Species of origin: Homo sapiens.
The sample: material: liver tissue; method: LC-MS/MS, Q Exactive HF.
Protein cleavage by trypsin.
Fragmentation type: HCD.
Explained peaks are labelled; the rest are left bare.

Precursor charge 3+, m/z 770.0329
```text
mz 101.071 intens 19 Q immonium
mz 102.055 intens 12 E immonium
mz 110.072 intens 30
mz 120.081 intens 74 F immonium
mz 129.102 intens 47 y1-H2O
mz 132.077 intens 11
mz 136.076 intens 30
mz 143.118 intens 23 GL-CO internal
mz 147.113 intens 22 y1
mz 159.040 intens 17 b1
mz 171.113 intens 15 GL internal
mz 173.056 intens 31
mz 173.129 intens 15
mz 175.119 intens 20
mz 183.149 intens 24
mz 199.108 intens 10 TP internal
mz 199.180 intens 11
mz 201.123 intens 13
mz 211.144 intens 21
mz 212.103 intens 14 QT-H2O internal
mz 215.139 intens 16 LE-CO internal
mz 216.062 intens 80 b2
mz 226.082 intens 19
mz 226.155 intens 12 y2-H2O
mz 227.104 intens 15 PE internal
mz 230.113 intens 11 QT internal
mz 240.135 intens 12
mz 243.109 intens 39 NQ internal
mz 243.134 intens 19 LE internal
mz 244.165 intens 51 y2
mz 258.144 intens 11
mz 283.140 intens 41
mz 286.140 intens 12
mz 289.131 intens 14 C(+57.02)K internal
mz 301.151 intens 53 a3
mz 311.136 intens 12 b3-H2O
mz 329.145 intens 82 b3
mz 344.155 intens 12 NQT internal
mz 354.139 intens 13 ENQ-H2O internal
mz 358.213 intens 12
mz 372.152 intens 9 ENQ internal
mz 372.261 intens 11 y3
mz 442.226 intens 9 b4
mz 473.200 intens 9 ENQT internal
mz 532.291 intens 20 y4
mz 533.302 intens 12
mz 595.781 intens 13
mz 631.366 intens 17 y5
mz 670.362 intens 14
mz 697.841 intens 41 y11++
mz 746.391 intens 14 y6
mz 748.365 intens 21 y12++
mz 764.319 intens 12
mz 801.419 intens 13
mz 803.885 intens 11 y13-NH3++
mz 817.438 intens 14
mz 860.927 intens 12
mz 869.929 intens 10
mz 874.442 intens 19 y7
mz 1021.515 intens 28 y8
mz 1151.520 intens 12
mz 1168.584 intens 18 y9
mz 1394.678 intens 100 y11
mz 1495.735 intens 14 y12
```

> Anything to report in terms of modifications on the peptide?
Yes, the peptide is modified: carbamylation on the N-terminus and carbamidomethylation on C16.

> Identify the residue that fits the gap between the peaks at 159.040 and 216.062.
gap=57.022; residue=glycine (G); residue mass=57.021

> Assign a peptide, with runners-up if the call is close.
(+43.01)-DGLLENQTPEFFQDVC(+57.02)KPK
Assignment confidence: 0.99

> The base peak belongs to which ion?
m/z: 1394.678 | Ion: y11 | Description: the last 11 residues (PEFFQDVCKPK), charge 1+